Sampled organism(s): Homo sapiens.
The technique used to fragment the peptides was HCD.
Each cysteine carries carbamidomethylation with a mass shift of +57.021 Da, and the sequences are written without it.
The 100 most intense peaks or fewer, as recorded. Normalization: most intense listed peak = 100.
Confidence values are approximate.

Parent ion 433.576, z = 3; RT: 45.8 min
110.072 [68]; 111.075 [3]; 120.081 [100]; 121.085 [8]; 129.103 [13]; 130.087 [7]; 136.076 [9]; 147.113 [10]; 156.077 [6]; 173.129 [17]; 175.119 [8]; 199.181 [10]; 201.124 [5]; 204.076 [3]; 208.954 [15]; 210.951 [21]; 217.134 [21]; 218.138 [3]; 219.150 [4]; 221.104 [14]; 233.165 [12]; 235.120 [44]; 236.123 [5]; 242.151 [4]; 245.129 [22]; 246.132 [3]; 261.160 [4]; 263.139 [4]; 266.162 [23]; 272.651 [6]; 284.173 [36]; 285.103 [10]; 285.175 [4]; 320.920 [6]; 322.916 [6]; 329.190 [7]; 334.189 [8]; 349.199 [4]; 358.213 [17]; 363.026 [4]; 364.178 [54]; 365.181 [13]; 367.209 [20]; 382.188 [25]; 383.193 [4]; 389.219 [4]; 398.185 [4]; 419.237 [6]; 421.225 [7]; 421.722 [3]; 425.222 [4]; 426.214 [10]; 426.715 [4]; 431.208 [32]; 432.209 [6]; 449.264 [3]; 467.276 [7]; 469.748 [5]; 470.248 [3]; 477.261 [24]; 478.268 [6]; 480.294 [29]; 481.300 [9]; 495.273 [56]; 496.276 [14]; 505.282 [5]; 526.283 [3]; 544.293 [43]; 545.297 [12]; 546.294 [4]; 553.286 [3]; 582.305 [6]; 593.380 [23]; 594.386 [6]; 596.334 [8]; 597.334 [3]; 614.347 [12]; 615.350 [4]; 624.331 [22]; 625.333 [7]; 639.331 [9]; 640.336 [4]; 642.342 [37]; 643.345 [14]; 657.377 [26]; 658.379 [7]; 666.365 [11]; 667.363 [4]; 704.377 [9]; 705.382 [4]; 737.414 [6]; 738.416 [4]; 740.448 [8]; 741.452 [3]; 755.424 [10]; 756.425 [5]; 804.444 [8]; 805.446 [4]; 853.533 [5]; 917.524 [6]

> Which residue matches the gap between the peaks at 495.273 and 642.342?
The spacing comes out at 147.069. That corresponds to phenylalanine (F), residue mass 147.068.

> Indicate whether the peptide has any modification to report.
Yes. Mods: oxidation on M8.

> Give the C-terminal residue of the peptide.
It is lysine (K).

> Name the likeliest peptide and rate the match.
HPFLFLIM(+15.99)HK, probability 99%

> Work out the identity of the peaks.
110.072 [imm H], 111.075 [imm H M+1], 120.081 [imm F], 121.085 [imm F M+1], 129.103 [y(1)-H2O], 130.087 [y(1)-NH3], 147.113 [y(1)], 217.134 [PF-CO internal], 218.138 [PF-CO internal M+1], 233.165 [FL-CO internal], 235.120 [b(2)], 236.123 [b(2) M+1], 245.129 [PF internal], 246.132 [PF internal M+1], 261.160 [FL internal], 266.162 [y(2)-H2O], 272.651 [y(4)++], 284.173 [y(2)], 285.103 [M(+15.99)H internal], 285.175 [y(2) M+1], 329.190 [y(5)++], 358.213 [PFL internal], 364.178 [b(3)-H2O], 365.181 [b(3)-H2O M+1], 367.209 [y(3)-CH4SO], 382.188 [b(3)], 383.193 [b(3) M+1], 398.185 [IM(+15.99)H internal], 431.208 [y(3)], 432.209 [y(3) M+1], 467.276 [a(4)], 477.261 [b(4)-H2O], 478.268 [b(4)-H2O M+1], 480.294 [y(4)-CH4SO], 481.300 [y(4)-CH4SO M+1], 495.273 [b(4)], 496.276 [b(4) M+1], 505.282 [PFLF internal], 526.283 [y(4)-H2O], 544.293 [y(4)], 545.297 [y(4) M+1], 593.380 [y(5)-CH4SO], 594.386 [y(5)-CH4SO M+1], 614.347 [a(5)], 615.350 [a(5) M+1], 624.331 [b(5)-H2O], 625.333 [b(5)-H2O M+1], 642.342 [b(5)], 643.345 [b(5) M+1], 657.377 [y(5)], 658.379 [y(5) M+1], 737.414 [b(6)-H2O], 738.416 [b(6)-H2O M+1], 740.448 [y(6)-CH4SO], 741.452 [y(6)-CH4SO M+1], 755.424 [b(6)], 756.425 [b(6) M+1], 804.444 [y(6)], 805.446 [y(6) M+1], 853.533 [y(7)-CH4SO], 917.524 [y(7)]